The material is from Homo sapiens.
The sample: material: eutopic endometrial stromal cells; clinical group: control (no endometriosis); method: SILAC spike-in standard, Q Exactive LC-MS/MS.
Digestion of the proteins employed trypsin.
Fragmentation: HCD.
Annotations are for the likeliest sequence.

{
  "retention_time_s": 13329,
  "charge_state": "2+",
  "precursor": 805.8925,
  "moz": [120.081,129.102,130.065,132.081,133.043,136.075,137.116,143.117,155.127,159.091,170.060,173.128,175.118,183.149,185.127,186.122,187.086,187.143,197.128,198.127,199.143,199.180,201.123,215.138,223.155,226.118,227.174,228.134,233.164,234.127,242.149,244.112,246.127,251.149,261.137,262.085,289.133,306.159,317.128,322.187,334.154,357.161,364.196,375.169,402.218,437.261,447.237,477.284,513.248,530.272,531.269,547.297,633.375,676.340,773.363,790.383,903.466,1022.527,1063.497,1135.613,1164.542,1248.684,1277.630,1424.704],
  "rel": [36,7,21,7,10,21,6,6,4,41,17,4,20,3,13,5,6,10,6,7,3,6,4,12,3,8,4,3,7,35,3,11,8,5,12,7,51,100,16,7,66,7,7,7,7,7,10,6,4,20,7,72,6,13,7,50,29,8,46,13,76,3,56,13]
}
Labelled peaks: [(175.118, "y1+ +R"), (322.187, "y2+ +F"), (547.297, "y4+ +PQ"), (676.340, "y5+ +Q[Deamidated]"), (790.383, "y6+ +N"), (903.466, "y7+ +I"), (1063.497, "y8+ +C[Carbamidomethyl]"), (1164.542, "y9+ +T"), (1277.630, "y10+ +L"), (1424.704, "y11+ +F"), (334.154, "b2+ +WF"), (447.237, "b3+ +L"), (773.363, "y6-NH3+"), (530.272, "b4-H2O+"), (306.159, "a2+"), (187.143, "internal LT-CO"), (197.128, "internal LT-H2O"), (215.138, "internal LT"), (226.118, "internal PQ"), (228.134, "internal IN"), (262.085, "internal TC[Carbamidomethyl]"), (357.161, "internal LTC[Carbamidomethyl]-H2O"), (375.169, "internal LTC[Carbamidomethyl]"), (120.081, "imm. F"), (133.043, "imm. C(cam)"), (159.091, "imm. W")]
Peptide: WFLTC[Carbamidomethyl]INQ[Deamidated]PQFR [confident, 98%]
Mods: carbamidomethylation on C5 and deamidation on Q8
Error: -0.4 ppm
Bond coverage: 10 of 11
From protein: Elongation factor 1-gamma (EEF1G, P26641)
Organism: Homo sapiens